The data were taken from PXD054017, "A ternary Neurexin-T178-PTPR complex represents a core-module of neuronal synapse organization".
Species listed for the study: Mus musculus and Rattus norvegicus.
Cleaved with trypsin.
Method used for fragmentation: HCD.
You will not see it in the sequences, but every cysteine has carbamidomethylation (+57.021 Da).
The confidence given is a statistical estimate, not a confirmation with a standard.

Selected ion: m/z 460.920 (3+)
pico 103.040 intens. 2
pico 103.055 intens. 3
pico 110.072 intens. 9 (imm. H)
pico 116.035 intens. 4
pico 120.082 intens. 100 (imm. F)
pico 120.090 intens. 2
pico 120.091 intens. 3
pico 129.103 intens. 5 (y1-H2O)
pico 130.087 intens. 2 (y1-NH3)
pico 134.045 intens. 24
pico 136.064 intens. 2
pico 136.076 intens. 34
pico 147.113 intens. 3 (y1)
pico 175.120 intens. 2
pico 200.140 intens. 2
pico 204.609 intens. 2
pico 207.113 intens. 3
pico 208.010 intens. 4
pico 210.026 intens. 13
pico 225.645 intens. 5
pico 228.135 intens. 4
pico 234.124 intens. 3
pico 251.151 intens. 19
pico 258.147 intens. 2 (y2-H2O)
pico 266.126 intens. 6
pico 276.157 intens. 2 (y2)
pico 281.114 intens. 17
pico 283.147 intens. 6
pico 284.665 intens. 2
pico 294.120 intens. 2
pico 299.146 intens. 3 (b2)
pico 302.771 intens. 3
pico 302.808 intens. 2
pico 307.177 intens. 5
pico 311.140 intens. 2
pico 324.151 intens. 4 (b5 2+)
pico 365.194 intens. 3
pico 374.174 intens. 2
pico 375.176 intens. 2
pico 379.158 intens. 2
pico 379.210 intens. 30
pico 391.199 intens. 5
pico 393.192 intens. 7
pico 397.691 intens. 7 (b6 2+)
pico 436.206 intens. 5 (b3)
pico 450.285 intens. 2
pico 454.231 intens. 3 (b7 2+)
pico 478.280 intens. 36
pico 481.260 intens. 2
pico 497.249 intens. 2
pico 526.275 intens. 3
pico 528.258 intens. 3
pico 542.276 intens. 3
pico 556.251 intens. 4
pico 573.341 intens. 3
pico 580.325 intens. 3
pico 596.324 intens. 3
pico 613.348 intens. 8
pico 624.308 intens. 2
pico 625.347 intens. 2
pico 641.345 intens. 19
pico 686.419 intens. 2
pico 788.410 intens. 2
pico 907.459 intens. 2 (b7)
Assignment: (+27.99)-NRHPNFLVVEK
Confidence: 0.55
Other possibilities: something else [0.45]
Measured neutral mass: 1379.738 Da